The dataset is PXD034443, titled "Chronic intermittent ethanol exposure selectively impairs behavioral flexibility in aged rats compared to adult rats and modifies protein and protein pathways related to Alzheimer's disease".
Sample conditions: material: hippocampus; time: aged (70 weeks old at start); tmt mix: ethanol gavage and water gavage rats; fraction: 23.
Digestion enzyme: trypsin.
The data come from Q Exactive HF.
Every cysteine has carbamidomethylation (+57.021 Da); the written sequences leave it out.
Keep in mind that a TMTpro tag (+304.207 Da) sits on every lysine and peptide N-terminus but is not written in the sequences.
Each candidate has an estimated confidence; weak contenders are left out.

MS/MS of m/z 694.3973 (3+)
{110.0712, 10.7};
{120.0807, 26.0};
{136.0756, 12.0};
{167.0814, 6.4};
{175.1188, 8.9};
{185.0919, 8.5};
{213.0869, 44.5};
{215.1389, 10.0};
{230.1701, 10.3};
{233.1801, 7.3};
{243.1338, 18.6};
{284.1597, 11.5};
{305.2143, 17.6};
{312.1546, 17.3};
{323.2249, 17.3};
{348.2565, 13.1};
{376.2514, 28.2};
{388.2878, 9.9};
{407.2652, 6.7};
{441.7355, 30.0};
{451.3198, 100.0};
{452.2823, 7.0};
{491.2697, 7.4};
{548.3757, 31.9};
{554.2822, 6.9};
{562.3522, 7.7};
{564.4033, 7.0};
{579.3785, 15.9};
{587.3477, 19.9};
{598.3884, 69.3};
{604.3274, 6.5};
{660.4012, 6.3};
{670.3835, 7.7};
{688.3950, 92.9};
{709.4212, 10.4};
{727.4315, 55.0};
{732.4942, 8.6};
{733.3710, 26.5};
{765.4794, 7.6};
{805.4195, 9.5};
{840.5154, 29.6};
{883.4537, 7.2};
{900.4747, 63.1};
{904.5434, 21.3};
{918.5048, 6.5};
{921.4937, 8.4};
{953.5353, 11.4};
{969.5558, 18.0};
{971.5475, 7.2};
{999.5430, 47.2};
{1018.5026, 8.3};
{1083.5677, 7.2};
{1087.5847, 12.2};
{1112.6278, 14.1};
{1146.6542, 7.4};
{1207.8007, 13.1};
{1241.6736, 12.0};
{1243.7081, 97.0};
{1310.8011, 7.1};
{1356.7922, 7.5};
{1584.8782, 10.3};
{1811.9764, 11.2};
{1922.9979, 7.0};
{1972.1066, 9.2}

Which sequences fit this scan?
APNTPDVLEIEFK
Chance of being right: 99%

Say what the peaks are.
y1 (451.3198); y2 (598.3884); y3 (727.4315); y4 (840.5154); y5 (969.5558); b1 (376.2514); b3 (587.3477); b4 (688.3950); b6 (900.4747); b7 (999.5430); b8 (1112.6278); b9 (1241.6736); y3-H2O (709.4212); b4-H2O (670.3835); b6-NH3 (883.4537); a1 (348.2565); a4 (660.4012); a7 (971.5475); int PD-CO (185.0919); int PD (213.0869); int LE-CO (215.1389); int LE (243.1338); int PDV (312.1546); int PDVLE (554.2822); imm. F (120.0807); cleaved tag (305.2143)

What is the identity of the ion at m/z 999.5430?
m/z 999.5430 is identified as b7, representing the first 7 residues (APNTPDV), charge 1+.

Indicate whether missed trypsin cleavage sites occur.
No.